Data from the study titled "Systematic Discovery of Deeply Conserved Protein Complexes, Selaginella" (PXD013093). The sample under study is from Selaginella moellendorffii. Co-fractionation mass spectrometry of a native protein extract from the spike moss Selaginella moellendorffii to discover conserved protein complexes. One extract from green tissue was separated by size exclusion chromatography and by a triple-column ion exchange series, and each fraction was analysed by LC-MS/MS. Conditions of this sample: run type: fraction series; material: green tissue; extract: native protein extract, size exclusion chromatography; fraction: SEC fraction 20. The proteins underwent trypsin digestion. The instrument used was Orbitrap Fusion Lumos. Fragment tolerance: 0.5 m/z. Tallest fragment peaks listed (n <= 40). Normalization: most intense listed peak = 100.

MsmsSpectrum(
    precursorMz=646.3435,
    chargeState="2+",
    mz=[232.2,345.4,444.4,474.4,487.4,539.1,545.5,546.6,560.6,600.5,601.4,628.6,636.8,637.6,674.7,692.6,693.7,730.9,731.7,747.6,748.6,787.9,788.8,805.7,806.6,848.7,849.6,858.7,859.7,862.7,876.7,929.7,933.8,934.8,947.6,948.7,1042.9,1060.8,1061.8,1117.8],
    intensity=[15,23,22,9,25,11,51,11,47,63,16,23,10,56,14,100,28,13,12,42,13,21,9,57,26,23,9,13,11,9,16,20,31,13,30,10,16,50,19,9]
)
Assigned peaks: 692.6 = y6 | 600.5 = b6 | 805.7 = y7 | 637.6 = prec-H2O++ | 545.5 = y5 | 1060.8 = b10 | 560.6 = y10++ | 747.6 = b7 | 933.8 = y9 | 947.6 = b9 | 693.7 = y6 isotope | 806.6 = y7 isotope | 487.4 = b5 | 848.7 = b8 | 345.4 = y3 | 444.4 = y4 | 929.7 = b9-H2O | 1061.8 = b10 isotope | 876.7 = y8 | 601.4 = b6 isotope | 232.2 = y2 | 748.6 = b7 isotope | 858.7 = y8-H2O | 934.8 = y9 isotope | 546.6 = y5 isotope | 948.7 = b9 isotope | 1117.8 = b11 | 849.6 = b8 isotope
Possible peptides:
- GDWGALFTVLGR [99%]
Theoretical neutral mass: 1290.6721 Da
Explained intensity: 84%
Cleavages seen: 10 of 11
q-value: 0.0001